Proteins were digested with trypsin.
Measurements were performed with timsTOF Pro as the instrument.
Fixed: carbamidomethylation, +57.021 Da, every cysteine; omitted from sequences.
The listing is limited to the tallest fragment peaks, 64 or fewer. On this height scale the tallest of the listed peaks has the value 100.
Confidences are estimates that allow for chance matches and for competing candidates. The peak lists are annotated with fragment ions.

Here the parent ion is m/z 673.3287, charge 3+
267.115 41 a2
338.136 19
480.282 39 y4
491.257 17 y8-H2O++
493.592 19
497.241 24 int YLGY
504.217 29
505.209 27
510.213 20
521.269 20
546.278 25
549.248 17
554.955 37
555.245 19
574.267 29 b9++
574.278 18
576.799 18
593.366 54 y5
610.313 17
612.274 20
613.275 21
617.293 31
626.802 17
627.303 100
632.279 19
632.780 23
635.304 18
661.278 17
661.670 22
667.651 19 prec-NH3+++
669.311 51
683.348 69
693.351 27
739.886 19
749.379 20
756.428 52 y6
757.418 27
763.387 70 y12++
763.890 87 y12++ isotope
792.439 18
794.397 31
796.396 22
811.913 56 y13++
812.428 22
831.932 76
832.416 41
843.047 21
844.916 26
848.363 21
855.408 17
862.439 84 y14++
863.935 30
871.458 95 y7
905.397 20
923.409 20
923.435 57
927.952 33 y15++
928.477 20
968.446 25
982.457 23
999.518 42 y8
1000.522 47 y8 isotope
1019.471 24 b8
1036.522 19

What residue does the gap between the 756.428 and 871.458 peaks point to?
Difference 115.030, in line with aspartate (D) (residue mass 115.027).

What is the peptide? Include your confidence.
YMTPHEFLQDYLGYLK
Conf.: 99%

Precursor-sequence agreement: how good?
The error is -0.6 ppm, given a calculated m/z of 673.3291.

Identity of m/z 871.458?
At m/z 871.458: y7, corresponding to the last 7 residues (DYLGYLK), charge 1+.

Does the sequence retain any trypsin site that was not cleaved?
None were missed.